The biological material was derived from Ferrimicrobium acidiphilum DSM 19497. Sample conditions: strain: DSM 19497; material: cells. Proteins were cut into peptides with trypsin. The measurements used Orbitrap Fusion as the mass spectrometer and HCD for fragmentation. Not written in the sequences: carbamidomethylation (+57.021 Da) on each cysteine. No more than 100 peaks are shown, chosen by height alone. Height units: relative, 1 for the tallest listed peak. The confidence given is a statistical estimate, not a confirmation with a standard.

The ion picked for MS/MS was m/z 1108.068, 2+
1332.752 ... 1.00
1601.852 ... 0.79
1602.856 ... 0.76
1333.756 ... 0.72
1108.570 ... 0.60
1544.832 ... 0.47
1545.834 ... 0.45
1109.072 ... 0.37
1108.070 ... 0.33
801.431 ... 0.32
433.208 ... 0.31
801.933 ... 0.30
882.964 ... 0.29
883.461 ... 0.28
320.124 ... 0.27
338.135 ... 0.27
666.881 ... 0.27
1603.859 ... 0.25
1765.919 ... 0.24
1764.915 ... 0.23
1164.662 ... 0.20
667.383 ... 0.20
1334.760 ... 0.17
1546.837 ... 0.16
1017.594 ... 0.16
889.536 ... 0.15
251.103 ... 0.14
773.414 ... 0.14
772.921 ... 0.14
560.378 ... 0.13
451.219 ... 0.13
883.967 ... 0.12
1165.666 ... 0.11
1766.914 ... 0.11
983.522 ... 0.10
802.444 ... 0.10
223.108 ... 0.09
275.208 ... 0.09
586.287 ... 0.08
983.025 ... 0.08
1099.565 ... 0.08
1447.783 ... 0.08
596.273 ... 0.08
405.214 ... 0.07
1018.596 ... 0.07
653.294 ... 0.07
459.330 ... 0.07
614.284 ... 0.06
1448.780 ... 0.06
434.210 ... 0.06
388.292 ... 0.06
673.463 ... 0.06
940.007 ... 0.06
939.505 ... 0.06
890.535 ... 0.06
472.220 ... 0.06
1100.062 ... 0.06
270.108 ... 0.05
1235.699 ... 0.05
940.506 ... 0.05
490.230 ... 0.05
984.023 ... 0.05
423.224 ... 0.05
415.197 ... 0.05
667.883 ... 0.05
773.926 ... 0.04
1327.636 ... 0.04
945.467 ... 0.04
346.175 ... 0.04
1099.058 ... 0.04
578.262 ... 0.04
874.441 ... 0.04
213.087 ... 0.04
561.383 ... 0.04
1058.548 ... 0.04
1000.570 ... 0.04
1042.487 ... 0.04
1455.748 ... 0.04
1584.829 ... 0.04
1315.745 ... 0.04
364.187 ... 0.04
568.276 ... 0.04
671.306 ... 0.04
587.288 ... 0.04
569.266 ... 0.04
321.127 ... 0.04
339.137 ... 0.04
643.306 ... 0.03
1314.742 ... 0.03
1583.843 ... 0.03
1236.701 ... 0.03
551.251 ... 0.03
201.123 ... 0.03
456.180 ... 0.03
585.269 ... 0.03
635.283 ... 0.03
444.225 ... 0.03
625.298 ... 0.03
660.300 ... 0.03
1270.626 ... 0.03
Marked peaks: 201.123 is internal SL | 213.087 is internal PD | 223.108 is a2 | 251.103 is b2 | 270.108 is internal GPD | 275.208 is y2 | 320.124 is b3-H2O | 321.127 is b3-H2O iso1 | 338.135 is b3 | 339.137 is b3 iso1 | 346.175 is internal YSL-H2O | 364.187 is internal YSL | 388.292 is y3 | 423.224 is a4 | 433.208 is b4-H2O | 434.210 is b4-H2O iso1 | 444.225 is internal PAFQ | 451.219 is b4 | 459.330 is y4 | 560.378 is y5 | 561.383 is y5 iso1 | 586.287 is a5 | 587.288 is a5 iso1 | 596.273 is b5-H2O | 614.284 is b5 | 643.306 is a6 | 653.294 is b6-H2O | 660.300 is internal PAFQSE | 666.881 is y12++ | 667.383 is y12++ iso1 | 667.883 is y12++ iso2 | 671.306 is b6 | 673.463 is y6 | 772.921 is y14++ | 801.431 is y15++ | 801.933 is y15++ iso1 | 882.964 is y16++ | 883.461 is y16++ iso1 | 883.967 is y16++ iso2 | 889.536 is y8 | 890.535 is y8 iso1 | 939.505 is y17++ | 940.007 is y17++ iso1 | 940.506 is y17++ iso2 | 983.025 is y18++ | 983.522 is y18++ iso1 | 984.023 is y18++ iso2 | 1000.570 is y9-NH3 | 1017.594 is y9 | 1018.596 is y9 iso1 | 1099.058 is precursor-H2O++ | 1099.565 is precursor-NH3++ | 1100.062 is precursor-NH3++ iso1 | 1108.070 is precursor++ | 1108.570 is precursor++ iso1 | 1109.072 is precursor++ iso2 | 1164.662 is y10 | 1165.666 is y10 iso1 | 1235.699 is y11 | 1236.701 is y11 iso1 | 1314.742 is y12-H2O | 1315.745 is y12-H2O iso1 | 1332.752 is y12 | 1333.756 is y12 iso1 | 1334.760 is y12 iso2 | 1447.783 is y13 | 1448.780 is y13 iso1 | 1544.832 is y14 | 1545.834 is y14 iso1 | 1546.837 is y14 iso2 | 1583.843 is y15-H2O | 1584.829 is y15-NH3 | 1601.852 is y15 | 1602.856 is y15 iso1 | 1603.859 is y15 iso2 | 1764.915 is y16 | 1765.919 is y16 iso1 | 1766.914 is y16 iso2
First choice: SYSLYGPDPAFQSEITALKK
How sure: 99%
Modified residues: none
Calculated monoisotopic mass: 2214.1208 Da
Intensity explained: 92%
Cleavages seen: 16 of 19
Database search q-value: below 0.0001
Taxon: Ferrimicrobium acidiphilum
Neutral mass: 2214.121 Da